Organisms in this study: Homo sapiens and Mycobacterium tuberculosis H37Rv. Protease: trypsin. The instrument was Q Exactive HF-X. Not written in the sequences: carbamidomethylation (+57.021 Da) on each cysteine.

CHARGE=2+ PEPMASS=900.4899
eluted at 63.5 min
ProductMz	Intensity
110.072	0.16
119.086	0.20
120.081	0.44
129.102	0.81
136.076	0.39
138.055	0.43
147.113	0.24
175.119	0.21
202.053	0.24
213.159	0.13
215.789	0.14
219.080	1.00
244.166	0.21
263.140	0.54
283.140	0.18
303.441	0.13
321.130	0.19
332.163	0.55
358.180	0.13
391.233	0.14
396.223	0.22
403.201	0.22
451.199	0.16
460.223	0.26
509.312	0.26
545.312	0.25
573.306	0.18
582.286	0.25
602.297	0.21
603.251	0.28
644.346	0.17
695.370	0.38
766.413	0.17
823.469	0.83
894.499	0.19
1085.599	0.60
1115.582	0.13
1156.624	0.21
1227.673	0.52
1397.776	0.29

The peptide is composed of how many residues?
18 residues.

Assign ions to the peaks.
263.140 (y2); 391.233 (y3); 1085.599 (y10); 1156.624 (y11); 1227.673 (y12); 1397.776 (y14); 219.080 (b2); 332.163 (b3); 403.201 (b4); 460.223 (b5); 573.306 (b6); 644.346 (b7); 396.223 (b5-64); 509.312 (b6-64); 545.312 (a6); 283.140 (int PGQ); 582.286 (int PGQGEL); 120.081 (imm. F)

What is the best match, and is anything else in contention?
AM[Oxidation]IAGIAAPGQGELLKPF (0.99)

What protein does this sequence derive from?
Aminopeptidase N (pepN, L7N655, Mycobacterium tuberculosis), residues 766 to 783.

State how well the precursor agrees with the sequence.
Computed m/z 900.4898, giving +0.1 ppm error.

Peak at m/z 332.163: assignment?
Ion b3 is the peak at m/z 332.163: the first 3 residues (AMI), charge 1+.

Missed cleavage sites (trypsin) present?
The peptide contains none.